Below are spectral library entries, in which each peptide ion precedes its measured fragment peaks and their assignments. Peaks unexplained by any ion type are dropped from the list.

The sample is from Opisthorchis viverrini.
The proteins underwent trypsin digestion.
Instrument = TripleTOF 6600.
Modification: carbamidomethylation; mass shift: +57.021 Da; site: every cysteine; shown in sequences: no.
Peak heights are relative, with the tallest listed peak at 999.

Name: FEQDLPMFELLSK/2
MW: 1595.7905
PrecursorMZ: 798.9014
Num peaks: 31
120.081 145 immonium F
234.144 114 y2
244.090 114 int QD
249.128 305 a2
258.106 61 int EQ
277.121 290 b2
347.218 53 y3
373.130 61 int EQD
405.168 124 b3
460.309 122 y4
502.186 107 b4-H2O
503.158 63 b4-NH3
505.212 114 int PMFE
520.202 429 b4
589.363 54 y5
605.296 185 a5
615.275 63 b5-H2O
616.263 61 b5-NH3
618.286 84 int PMFEL
633.294 206 b5
730.345 53 b6
731.377 130 int PMFELL
736.416 107 y6
790.402 63 parent-NH3^2+
867.464 114 y7
946.527 48 y8-H2O
964.517 999 y8
1077.595 206 y9
1192.626 216 y10
1302.661 168 y11-H2O
1320.691 130 y11
Posterior probability: 99%